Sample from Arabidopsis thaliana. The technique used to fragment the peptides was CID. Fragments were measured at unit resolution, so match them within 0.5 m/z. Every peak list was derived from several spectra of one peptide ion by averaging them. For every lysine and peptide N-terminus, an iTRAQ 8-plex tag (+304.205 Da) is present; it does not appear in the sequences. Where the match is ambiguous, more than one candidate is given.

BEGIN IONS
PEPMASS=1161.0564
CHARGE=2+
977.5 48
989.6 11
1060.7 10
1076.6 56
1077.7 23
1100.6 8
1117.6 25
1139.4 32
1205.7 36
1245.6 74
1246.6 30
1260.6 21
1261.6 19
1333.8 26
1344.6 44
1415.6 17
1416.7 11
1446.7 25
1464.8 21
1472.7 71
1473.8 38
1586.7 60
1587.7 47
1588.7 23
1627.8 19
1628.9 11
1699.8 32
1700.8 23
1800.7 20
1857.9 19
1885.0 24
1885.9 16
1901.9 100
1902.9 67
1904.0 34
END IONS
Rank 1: DTTLNGAVEQMYTEMASR 0.99
PTMs: only the fixed ones | Intensity explained: 81% | Bond coverage: 13 of 17 | Stretches of unproven order: T13-E14, M15-R18
What each peak is: y(17)+ 1901.9, y(10)+ 1245.6, y(13)+ 1472.7, y(17)+ M+1 1902.9, y(14)+ 1586.7, b(8)+ 1076.6, b(7)+ 977.5, y(14)+ M+1 1587.7, y(11)+ 1344.6, y(13)+ M+1 1473.8, b(9)+ 1205.7, y(15)+ 1699.8, y(10)+ M+1 1246.6, b(10)+ 1333.8, b(11)-H2O+ 1446.7, b(8)+ M+1 1077.7, y(15)+ M+1 1700.8, b(11)+ 1464.8, y(16)+ 1800.7, b(12)+ 1627.8, b(14)+ 1857.9, y(12)+ 1415.6, b(12)+ M+1 1628.9, y(12)+ M+1 1416.7